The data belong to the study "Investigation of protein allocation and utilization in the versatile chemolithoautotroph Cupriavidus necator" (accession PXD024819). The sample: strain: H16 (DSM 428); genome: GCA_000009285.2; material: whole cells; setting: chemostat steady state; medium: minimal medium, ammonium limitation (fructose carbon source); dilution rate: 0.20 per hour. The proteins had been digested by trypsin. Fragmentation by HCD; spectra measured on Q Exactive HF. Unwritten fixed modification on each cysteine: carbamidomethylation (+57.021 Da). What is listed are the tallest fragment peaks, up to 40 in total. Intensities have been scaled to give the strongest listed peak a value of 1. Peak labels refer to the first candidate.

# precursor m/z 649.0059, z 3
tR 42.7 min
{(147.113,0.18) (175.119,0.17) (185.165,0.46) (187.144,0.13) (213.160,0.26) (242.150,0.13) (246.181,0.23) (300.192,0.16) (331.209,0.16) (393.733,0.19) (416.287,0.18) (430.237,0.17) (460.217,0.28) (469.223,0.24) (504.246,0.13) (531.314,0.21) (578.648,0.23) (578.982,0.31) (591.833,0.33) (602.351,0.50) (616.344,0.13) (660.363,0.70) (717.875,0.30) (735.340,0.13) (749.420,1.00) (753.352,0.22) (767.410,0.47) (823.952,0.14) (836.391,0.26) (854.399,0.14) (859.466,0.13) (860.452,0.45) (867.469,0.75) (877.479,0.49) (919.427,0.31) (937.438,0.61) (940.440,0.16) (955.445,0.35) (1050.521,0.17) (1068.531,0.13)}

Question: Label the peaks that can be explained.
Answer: y1+ +K 147.113, y2+ +V 246.181, y4+ +AV 416.287, y5+ +D 531.314, y6+ +A 602.351, y7+ +F 749.420, y8+ +Q 877.479, b8+ 753.352, b9+ +T 854.399, b10+ +T 955.445, b11+ +L 1068.531, y8-H2O+ 859.466, y8-NH3+ 860.452, y8-H2O++ 430.237, b8-H2O+ 735.340, b9-H2O+ 836.391, b10-H2O+ 937.438, b10-H2O++ 469.223, b11-H2O+ 1050.521, int LQ 242.150

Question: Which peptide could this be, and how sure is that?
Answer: TGDLHGTATTLQFADAVVK, probability 99%

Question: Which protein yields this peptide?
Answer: Isocitrate dehydrogenase [NAD] (icd3, Q0K2G7), residues 322 to 340.

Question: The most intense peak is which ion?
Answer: The signal at m/z 749.420 is annotated y7+: the last 7 residues (FADAVVK), charge 1+.

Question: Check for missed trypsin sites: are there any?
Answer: None.

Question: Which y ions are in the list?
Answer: y1, y2, y4, y5, y6, y7 and y8.